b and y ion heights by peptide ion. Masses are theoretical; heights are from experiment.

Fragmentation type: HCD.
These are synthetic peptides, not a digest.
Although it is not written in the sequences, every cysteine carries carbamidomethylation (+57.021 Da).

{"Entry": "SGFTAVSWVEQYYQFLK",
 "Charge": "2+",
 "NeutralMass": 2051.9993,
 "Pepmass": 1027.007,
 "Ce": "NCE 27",
 "peak_list": [[147.113, 178, "y1"], [292.129, 138, "b3"], [393.177, 139, "b4"], [407.265, 256, "y3"], [464.214, 546, "b5"], [563.282, 352, "b6"], [698.387, 237, "y5"], [836.394, 116, "b8"], [861.451, 189, "y6"], [989.509, 269, "y7"], [1118.552, 637, "y8"], [1217.620, 403, "y9"], [1403.699, 346, "y10"], [1490.731, 999, "y11"], [1589.800, 331, "y12"]]}

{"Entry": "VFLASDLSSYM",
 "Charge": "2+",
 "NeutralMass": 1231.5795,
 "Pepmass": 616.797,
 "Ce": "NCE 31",
 "peak_list": [[150.058, 999, "y1"], [247.144, 405, "b2"], [313.122, 464, "y2"], [360.228, 190, "b3"], [400.154, 38, "y3"], [431.265, 82, "b4"], [633.324, 235, "b6"], [746.408, 192, "b7"]]}

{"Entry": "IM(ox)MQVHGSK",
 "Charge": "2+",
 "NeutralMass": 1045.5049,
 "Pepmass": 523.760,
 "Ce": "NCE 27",
 "peak_list": [[147.113, 216, "y1"], [261.127, 258, "b2"], [291.166, 135, "y3"], [428.225, 174, "y4"], [467.218, 319, "y8^2"], [527.294, 114, "y5"], [655.352, 140, "y6"], [786.393, 999, "y7"], [933.428, 133, "y8"]]}

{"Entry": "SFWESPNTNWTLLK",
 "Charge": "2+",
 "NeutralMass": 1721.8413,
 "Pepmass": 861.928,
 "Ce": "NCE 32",
 "peak_list": [[147.113, 198, "y1"], [235.108, 318, "b2"], [260.197, 223, "y2"], [373.281, 126, "y3"], [421.187, 373, "b3"], [474.329, 229, "y4"], [543.801, 129, "y9^2"], [550.230, 234, "b4"], [587.317, 87, "y10^2"], [637.262, 95, "b5"], [660.408, 168, "y5"], [744.878, 12, "y12^2"], [774.451, 126, "y6"], [875.499, 130, "y7"], [989.541, 106, "y8"], [1063.448, 6, "b9"], [1086.594, 999, "y9"], [1173.626, 697, "y10"], [1249.527, 6, "b10"], [1302.669, 281, "y11"], [1488.748, 69, "y12"]]}

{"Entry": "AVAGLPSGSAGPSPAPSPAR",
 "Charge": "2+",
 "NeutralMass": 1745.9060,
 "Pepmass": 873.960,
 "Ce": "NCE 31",
 "peak_list": [[171.113, 82, "b2"], [175.119, 18, "y1"], [242.150, 128, "b3"], [299.171, 236, "b4"], [343.209, 36, "y3"], [412.255, 79, "b5"], [430.241, 8, "y4"], [468.749, 5, "y10^2"], [509.308, 4, "b6"], [527.294, 105, "y5"], [598.331, 13, "y6"], [619.810, 5, "y14^2"], [668.336, 414, "y15^2"], [695.383, 113, "y7"], [724.878, 32, "y16^2"], [740.394, 5, "b9"], [753.389, 6, "y17^2"], [782.416, 14, "y8"], [788.908, 4, "y18^2"], [868.452, 4, "b11"], [879.468, 135, "y9"], [936.490, 199, "y10"], [1007.527, 88, "y11"], [1094.559, 44, "y12"], [1151.580, 85, "y13"], [1220.627, 9, "b15"], [1238.612, 75, "y14"], [1317.680, 35, "b16"], [1335.665, 999, "y15"], [1448.749, 12, "y16"], [1505.771, 21, "y17"], [1576.808, 16, "y18"]]}

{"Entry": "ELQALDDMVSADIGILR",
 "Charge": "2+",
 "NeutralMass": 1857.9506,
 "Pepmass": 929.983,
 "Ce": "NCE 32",
 "peak_list": [[175.119, 177, "y1"], [288.203, 146, "y2"], [371.193, 327, "b3"], [401.287, 30, "y3"], [442.230, 327, "b4"], [458.309, 240, "y4"], [555.314, 77, "b5"], [571.393, 593, "y5"], [686.420, 144, "y6"], [757.457, 217, "y7"], [785.368, 63, "b7"], [844.489, 969, "y8"], [916.408, 41, "b8"], [943.557, 542, "y9"], [1074.598, 394, "y10"], [1189.625, 412, "y11"], [1304.651, 999, "y12"], [1417.736, 508, "y13"], [1488.773, 393, "y14"]]}

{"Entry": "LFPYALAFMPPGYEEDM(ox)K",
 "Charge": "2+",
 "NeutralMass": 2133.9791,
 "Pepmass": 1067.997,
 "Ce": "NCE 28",
 "peak_list": [[147.113, 15, "y1"], [261.160, 14, "b2"], [294.148, 24, "y2"], [358.213, 17, "b3"], [592.313, 84, "b5"], [667.260, 16, "y5"], [705.397, 75, "b6"], [776.434, 127, "b7"], [923.503, 86, "b8"], [937.921, 95, "y16^2"], [984.398, 74, "y8"], [1054.543, 122, "b9"], [1081.451, 999, "y9"], [1212.491, 200, "y10"], [1359.560, 145, "y11"], [1430.597, 102, "y12"], [1543.681, 63, "y13"]]}

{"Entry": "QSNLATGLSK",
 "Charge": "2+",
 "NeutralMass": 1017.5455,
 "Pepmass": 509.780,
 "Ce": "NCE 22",
 "peak_list": [[147.113, 148, "y1"], [216.098, 153, "b2"], [234.145, 199, "y2"], [330.141, 44, "b3"], [347.229, 64, "y3"], [402.235, 45, "y8^2"], [404.250, 218, "y4"], [443.225, 53, "b4"], [505.298, 549, "y5"], [576.335, 999, "y6"], [689.419, 100, "y7"], [803.462, 235, "y8"], [890.494, 97, "y9"]]}

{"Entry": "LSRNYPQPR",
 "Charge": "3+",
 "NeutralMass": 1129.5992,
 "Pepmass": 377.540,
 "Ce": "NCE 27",
 "peak_list": [[136.589, 19, "y2^2"], [175.119, 105, "y1"], [201.123, 11, "b2"], [236.137, 11, "b4^2"], [249.145, 183, "y4^2"], [272.172, 522, "y2"], [317.669, 40, "b5^2"], [330.677, 7, "y5^2"], [357.224, 28, "b3"], [366.195, 77, "b6^2"], [400.230, 158, "y3"], [430.225, 14, "b7^2"], [465.749, 86, "y7^2"], [471.267, 180, "b4"], [497.283, 645, "y4"], [509.265, 999, "y8^2"], [634.331, 286, "b5"], [660.346, 15, "y5"], [731.383, 3, "b6"], [774.389, 14, "y6"], [859.442, 5, "b7"]]}